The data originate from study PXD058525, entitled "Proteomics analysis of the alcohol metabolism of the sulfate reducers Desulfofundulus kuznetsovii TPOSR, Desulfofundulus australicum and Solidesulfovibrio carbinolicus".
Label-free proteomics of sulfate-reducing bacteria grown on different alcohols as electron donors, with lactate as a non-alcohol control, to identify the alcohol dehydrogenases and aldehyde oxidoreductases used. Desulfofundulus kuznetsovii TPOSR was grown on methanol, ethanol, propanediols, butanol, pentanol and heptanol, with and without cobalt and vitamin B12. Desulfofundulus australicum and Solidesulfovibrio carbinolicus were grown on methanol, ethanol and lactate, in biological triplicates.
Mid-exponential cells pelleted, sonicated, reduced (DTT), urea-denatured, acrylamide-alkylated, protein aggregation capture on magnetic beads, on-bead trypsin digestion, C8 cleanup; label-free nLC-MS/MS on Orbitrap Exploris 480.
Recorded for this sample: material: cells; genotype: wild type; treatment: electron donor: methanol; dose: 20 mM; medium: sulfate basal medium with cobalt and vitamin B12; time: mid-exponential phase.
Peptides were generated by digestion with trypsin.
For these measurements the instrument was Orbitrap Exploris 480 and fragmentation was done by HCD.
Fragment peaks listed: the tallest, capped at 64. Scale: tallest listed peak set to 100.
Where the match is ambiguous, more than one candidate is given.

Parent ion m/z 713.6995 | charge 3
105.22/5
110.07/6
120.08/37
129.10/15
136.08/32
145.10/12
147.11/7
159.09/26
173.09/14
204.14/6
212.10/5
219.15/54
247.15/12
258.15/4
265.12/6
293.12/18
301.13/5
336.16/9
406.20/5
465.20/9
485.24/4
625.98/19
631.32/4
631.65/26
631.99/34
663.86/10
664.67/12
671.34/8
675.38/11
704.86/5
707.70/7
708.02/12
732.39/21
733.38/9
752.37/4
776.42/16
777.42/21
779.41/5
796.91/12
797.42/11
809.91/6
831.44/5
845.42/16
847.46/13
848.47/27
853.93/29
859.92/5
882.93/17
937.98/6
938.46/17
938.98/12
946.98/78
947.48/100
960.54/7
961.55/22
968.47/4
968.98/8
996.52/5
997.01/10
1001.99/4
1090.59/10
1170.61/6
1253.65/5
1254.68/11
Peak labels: 147.11 = y1, 204.14 = y2, 831.44 = y8, 1170.61 = y11, 663.86 = y12^2, 732.39 = y13^2, 796.91 = y14^2, 853.93 = y15^2, 946.98 = y16^2, 631.65 = y16^3, 996.52 = y17^2, 664.67 = y17^3, 247.15 = b2, 485.24 = b7^2, 129.10 = y1-H2O, 937.98 = y16-H2O^2, 938.46 = y16-NH3^2, 845.42 = b14-H2O^2, 219.15 = a2, 707.70 = parent-H2O^3, 708.02 = parent-NH3^3, 110.07 = Imm-H, 120.08 = Imm-F, 159.09 = Imm-W, 631.99 = y16^3 iso1, 947.48 = y16^2 iso1
Hits:
* FVWNEHRPELAGDRIDGK - 99%
Chemical formula: C95H143N29O28
Precursor mass error: +5.1 ppm
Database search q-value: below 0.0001
Protein: Type I-C CRISPR-associated protein Cas5 (cas5c, A0A4P6HK77)
Residues: 100-117
Measured neutral mass: 2138.077 Da
Order not shown by the fragments: P8-L10, A11-D16
Likely also present: TAYELATGETLQK, charge 2, m/z 712.88; its peaks: 173.09 = b2, 336.16 = b3, 465.20 = b4, 675.38 = y6, 776.42 = y7, 847.46 = y8, 960.54 = y9